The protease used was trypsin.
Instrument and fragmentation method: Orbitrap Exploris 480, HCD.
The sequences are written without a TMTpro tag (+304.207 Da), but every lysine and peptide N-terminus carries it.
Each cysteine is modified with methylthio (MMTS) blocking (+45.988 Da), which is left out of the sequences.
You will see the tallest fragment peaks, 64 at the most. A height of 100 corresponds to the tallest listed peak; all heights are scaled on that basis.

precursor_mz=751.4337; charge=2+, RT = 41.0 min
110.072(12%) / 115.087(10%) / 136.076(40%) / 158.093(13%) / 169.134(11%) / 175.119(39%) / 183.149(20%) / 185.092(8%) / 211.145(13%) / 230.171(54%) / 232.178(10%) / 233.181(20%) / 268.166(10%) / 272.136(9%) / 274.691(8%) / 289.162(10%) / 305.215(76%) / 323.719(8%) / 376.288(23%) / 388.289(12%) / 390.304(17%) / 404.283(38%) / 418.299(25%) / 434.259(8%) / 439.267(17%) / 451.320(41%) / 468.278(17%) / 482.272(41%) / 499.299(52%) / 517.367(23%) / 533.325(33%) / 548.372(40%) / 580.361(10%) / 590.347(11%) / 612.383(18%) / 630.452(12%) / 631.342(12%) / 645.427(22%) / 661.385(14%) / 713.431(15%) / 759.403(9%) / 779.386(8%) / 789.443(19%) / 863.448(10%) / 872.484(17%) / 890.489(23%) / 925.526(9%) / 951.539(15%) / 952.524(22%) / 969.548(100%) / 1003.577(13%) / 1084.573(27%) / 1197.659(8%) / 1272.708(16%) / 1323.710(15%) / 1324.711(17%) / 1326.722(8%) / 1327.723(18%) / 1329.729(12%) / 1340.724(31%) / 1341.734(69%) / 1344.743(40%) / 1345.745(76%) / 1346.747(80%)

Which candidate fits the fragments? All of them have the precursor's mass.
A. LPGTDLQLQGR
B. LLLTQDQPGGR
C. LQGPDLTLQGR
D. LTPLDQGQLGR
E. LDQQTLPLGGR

LDQQTLPLGGR, listed as E. For the b and y ions, the match counts are 3 for A, 4 for B, 3 for C, 3 for D and 13 for E.

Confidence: high, 99%
Explained peaks: y1-17 = 158.093; y1 = 175.119; PLG internal = 268.166; y3-17 = 272.136; y3 = 289.162; intact tag = 305.215; a1 = 390.304; b1 = 418.299; y5-17 = 482.272; y5 = 499.299; b2 = 533.325; y6 = 612.383; b3 = 661.385; y7 = 713.431; b4 = 789.443; b5-18 = 872.484; b5 = 890.489; y9-18 = 951.539; y9-17 = 952.524; y9 = 969.548; b6 = 1003.577; y10 = 1084.573